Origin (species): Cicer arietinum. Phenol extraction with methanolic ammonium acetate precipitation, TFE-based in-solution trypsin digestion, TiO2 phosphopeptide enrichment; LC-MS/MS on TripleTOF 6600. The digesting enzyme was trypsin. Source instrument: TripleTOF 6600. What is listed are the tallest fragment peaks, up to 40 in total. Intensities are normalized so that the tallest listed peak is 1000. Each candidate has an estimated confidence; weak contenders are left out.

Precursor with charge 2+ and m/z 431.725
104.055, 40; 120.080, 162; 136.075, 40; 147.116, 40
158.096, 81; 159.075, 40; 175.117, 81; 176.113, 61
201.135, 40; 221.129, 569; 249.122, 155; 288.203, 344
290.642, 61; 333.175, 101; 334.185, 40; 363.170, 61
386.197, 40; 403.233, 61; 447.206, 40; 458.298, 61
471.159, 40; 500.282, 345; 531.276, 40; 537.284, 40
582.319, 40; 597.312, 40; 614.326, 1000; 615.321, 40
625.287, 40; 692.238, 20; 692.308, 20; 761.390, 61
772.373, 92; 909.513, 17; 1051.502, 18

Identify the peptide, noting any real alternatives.
TFNPDIR
Confidence: high

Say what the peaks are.
120.080 imm(F), 175.117 y1, 221.129 a2, 249.122 b2, 288.203 y2, 363.170 b3, 386.197 y3-NH3, 403.233 y3, 500.282 y4, 614.326 y5, 761.390 y6

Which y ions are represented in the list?
y1, y2, y3, y4, y5 and y6.